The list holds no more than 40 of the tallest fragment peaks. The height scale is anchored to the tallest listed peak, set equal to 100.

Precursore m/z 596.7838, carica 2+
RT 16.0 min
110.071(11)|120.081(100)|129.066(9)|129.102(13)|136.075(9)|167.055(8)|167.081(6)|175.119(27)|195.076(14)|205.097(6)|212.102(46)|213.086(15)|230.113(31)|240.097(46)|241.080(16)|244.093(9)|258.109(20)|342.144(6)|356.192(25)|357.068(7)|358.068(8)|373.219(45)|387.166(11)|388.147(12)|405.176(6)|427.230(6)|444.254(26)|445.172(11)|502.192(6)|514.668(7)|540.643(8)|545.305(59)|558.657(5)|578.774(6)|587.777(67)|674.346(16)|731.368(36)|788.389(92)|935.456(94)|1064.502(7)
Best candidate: QEFGGETAPTR
Reliability: 99%
Chemical formula: C50H77N15O19
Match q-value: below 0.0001
Assignments: 120.081 -> F immonium, 935.456 -> y9, 788.389 -> y8, 587.777 -> precursor-H2O 2+, 545.305 -> y5, 240.097 -> b2-H2O, 373.219 -> y3, 731.368 -> y7, 230.113 -> a2, 175.119 -> y1, 444.254 -> y4, 356.192 -> y3-NH3, 258.109 -> b2, 241.080 -> b2-NH3, 674.346 -> y6, 388.147 -> b3-NH3, 445.172 -> b4-NH3, 387.166 -> b3-H2O, 244.093 -> GGE internal, 1064.502 -> y10, 502.192 -> b5-NH3, 405.176 -> b3, 427.230 -> y4-NH3, 205.097 -> FG internal

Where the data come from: The sample was digested using trypsin. Note that the data were acquired on Q Exactive with HCD fragmentation.